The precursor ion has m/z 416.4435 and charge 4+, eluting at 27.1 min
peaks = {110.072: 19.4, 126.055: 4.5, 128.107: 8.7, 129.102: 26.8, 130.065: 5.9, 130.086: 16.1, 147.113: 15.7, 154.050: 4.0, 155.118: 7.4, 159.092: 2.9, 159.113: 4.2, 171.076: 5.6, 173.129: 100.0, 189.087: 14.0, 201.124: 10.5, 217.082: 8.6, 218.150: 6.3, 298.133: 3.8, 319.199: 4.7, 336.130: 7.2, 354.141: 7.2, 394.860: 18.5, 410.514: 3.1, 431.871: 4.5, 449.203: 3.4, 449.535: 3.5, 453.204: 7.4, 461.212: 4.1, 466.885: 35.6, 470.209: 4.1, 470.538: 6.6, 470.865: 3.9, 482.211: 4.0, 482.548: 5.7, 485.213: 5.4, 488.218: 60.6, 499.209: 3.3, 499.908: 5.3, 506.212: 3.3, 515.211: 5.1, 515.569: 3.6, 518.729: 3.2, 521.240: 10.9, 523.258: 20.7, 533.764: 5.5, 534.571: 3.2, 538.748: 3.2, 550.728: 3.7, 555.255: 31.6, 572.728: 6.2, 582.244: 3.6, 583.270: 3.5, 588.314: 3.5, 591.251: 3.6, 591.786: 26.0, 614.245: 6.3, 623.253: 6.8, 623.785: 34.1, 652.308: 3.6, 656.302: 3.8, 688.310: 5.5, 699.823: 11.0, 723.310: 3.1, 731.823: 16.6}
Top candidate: TVSEHGERDWM[+15.9949]TAK 99%
Matched intensity: 68%
Backbone bonds with an ion: 9 of 13
Protein match: UBX domain-containing protein 11 (UBXN11, Q5T124)
Taxon: Homo sapiens
Measured neutral mass: 1661.745 Da
Residues whose order the peaks leave open: G6-D9, W10-M11
Ions assigned: 110.072 = imm H, 129.102 = y1-H2O, 130.086 = y1-NH3, 147.113 = y1, 159.092 = imm W, 173.129 = a2, 189.087 = int SE-CO, 201.124 = b2, 217.082 = int SE, 218.150 = y2, 319.199 = y3, 336.130 = int SEH-H2O, 354.141 = int SEH, 449.203 = y4-NH3, 488.218 = y12 3+, 521.240 = y13 3+, 523.258 = y9-CH4SO 2+, 555.255 = y9 2+, 588.314 = y5-CH4SO, 591.786 = y10-CH4SO 2+, 623.785 = y10 2+, 652.308 = y5, 688.310 = y11 2+, 699.823 = y12-CH4SO 2+, 723.310 = b12 2+, 731.823 = y12 2+

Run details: The material is from Homo sapiens. The protease here was trypsin. These are HCD spectra.